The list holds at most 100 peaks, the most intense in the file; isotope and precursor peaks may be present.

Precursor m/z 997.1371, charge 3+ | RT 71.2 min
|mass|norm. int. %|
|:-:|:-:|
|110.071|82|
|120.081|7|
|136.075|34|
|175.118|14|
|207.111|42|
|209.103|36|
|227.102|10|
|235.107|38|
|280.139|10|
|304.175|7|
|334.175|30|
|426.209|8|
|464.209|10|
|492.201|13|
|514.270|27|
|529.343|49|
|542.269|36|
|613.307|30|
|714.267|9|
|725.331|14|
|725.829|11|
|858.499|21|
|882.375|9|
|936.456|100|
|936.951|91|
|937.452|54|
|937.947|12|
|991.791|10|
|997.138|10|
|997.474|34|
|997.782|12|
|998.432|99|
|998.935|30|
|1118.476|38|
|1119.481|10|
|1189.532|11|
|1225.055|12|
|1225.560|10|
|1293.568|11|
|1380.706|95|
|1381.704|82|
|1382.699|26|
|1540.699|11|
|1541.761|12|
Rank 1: AYVAHATSMGEPPHC[+57.0215]PFYDTLDQLLR - 0.90
Formula: C133H197N35O40S2 | Monoisotopic mass: 2988.3898 Da | Precursor error: -0.1 ppm | Bond coverage: 10 of 25 | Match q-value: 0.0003 | Organism: Homo sapiens | Measured neutral mass: 2988.389 Da | Order not shown by the fragments: A1-Y2, A4-H5, T7-E11, P12-H14, P16-D19, T20-D22, Q23-L25
Fragment annotation: immonium H = 110.071, immonium F = 120.081, immonium Y = 136.075, y1 = 175.118, a2 = 207.111, int(AH) = 209.103, int(EP) = 227.102, b2 = 235.107, int(AHA) = 280.139, b3 = 334.175, int(PPHC[+57.0215]) = 492.201, y4 = 529.343, b5 = 542.269, b6 = 613.307, b14++ = 725.331, b14++ 13C = 725.829, y7 = 858.499, y15++ = 936.456, y15++ 13C = 936.951, y15++ 13C2 = 937.452, y15++ 13C3 = 937.947, precursor+++ = 997.138, precursor+++ 13C = 997.474, b11 = 1118.476, b11 13C = 1119.481, y11 = 1380.706, y11 13C = 1381.704, y11 13C2 = 1382.699

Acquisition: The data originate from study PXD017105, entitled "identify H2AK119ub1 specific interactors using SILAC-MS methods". Biological source: Homo sapiens. Experimental condition: strain: HEK293T; material: nuclear extract pull-down; extract: mononucleosome pull-down, in-gel digest; bait: H2AK119ub1 mononucleosome and unmodified H2A mononucleosome mixed. Cleaved with trypsin. Recorded with HCD fragmentation (instrument: Q Exactive).